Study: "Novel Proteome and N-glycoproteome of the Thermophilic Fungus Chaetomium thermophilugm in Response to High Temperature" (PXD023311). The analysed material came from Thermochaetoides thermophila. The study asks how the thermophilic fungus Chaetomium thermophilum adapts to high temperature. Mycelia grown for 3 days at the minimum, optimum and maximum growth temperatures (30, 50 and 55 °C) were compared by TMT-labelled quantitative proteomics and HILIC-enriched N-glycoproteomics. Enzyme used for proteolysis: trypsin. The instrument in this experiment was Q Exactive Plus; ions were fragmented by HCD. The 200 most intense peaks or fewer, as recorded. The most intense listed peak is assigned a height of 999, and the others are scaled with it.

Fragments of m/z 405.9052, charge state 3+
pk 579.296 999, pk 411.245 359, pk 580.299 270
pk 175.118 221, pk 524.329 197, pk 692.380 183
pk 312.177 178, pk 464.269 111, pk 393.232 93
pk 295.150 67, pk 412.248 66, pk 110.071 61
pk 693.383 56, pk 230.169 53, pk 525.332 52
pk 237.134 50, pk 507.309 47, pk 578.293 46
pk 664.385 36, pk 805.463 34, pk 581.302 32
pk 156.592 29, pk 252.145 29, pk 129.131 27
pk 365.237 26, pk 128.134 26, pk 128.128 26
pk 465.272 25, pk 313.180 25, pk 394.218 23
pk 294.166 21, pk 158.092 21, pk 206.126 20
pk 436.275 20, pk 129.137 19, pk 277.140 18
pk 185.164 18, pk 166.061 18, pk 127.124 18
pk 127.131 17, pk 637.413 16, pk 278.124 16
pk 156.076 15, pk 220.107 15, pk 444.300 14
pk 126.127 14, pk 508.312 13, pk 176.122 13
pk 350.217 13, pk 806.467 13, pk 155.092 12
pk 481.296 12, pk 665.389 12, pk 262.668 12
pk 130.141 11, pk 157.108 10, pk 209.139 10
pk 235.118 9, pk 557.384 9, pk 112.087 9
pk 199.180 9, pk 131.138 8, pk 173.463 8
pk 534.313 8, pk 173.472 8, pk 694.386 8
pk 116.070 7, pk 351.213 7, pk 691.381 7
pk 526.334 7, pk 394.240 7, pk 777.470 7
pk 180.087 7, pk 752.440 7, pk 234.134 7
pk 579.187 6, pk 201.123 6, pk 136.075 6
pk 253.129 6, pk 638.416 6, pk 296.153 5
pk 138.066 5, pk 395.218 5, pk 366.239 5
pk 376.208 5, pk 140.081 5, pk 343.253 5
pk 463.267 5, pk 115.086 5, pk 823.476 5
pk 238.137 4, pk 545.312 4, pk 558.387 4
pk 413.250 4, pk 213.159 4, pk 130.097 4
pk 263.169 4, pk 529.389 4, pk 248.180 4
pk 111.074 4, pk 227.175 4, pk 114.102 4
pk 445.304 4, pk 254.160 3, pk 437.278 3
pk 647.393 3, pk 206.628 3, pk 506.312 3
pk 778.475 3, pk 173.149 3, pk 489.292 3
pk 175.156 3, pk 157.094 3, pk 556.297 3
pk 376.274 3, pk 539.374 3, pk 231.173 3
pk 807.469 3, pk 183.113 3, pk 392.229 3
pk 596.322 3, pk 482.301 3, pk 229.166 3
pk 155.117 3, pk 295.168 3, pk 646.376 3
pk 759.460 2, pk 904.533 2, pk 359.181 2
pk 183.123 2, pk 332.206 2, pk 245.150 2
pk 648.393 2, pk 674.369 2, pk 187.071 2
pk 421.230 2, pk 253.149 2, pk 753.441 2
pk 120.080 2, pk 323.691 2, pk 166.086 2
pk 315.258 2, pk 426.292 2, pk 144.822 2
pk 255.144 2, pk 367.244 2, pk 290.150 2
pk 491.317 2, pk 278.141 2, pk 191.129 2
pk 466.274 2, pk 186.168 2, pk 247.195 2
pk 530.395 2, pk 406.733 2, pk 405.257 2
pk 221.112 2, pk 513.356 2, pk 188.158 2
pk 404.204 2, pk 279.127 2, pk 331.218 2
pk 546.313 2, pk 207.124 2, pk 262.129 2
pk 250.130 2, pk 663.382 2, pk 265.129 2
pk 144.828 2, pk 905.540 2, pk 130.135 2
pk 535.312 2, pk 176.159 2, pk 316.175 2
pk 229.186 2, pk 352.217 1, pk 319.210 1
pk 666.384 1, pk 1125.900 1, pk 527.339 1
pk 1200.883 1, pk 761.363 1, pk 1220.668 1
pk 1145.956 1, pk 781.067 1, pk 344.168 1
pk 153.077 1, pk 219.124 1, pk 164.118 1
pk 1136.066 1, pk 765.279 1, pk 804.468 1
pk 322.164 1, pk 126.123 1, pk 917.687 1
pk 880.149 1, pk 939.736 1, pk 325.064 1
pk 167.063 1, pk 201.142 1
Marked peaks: 175.118 y1 +R | 312.177 y2 +H | 156.592 y2^2 | 411.245 y3 +V | 206.126 y3^2 | 524.329 y4 +L | 262.668 y4^2 | 637.413 y5 +I | 319.210 y5^2 | 752.440 y6 +D | 823.476 y7 +A | 393.232 b1 +[TMT6plex]-Y | 464.269 b2 +A | 579.296 b3 +D | 692.380 b4 +I | 805.463 b5 +L | 904.533 b6 +V | 157.108 y1-H2O | 158.092 y1-NH3 | 294.166 y2-H2O | 295.150 y2-NH3 | 394.218 y3-NH3 | 674.369 b4-H2O | 365.237 a1 | 436.275 a2 | 664.385 a4 | 777.470 a5 | 185.164 internal-LV-CO | 187.071 internal-AD | 199.180 internal-IL-CO | 209.139 internal-VH-CO | 213.159 internal-LV | 227.175 internal-IL | 237.134 internal-VH | 350.217 internal-LVH | 110.071 immonium H | 112.087 immonium R-NH3 | 136.075 immonium Y | 230.169 tag ion | 126.123 reporter | 126.127 reporter | 127.124 reporter | 127.131 reporter | 128.128 reporter | 128.134 reporter | 129.131 reporter | 129.137 reporter | 130.135 reporter | 130.141 reporter | 131.138 reporter | 111.074 immonium H iso1 | 157.094 y2^2 iso1 | 176.122 y1 iso1 | 186.168 internal-LV-CO iso1 | 206.628 y3^2 iso1 | 231.173 tag ion iso1 | 238.137 internal-VH iso1 | 263.169 y4^2 iso1 | 295.168 y2-H2O iso1 | 296.153 y2-NH3 iso1 | 313.180 y2 iso1 | 366.239 a1 iso1 | 367.244 a1 iso2 | 394.240 b1 iso1 | 395.218 y3-NH3 iso1 | 412.248 y3 iso1 | 413.250 y3 iso2 | 437.278 a2 iso1 | 465.272 b2 iso1 | 466.274 b2 iso2 | 525.332 y4 iso1 | 526.334 y4 iso2 | 527.339 y4 iso3 | 580.299 b3 iso1 | 581.302 b3 iso2 | 638.416 y5 iso1 | 665.389 a4 iso1 | 693.383 b4 iso1 | 694.386 b4 iso2 | 753.441 y6 iso1 | 778.475 a5 iso1 | 806.467 b5 iso1 | 807.469 b5 iso2 | 905.540 b6 iso1
Leading candidate: [TMT6plex]-YADILVHR, 0.99
Theoretical neutral mass: 1214.6974 Da | Intensity explained: 87% | Cleavages seen: 7 of 7 | Protein's organism: Chaetomium thermophilum | Neutral mass: 1214.694 Da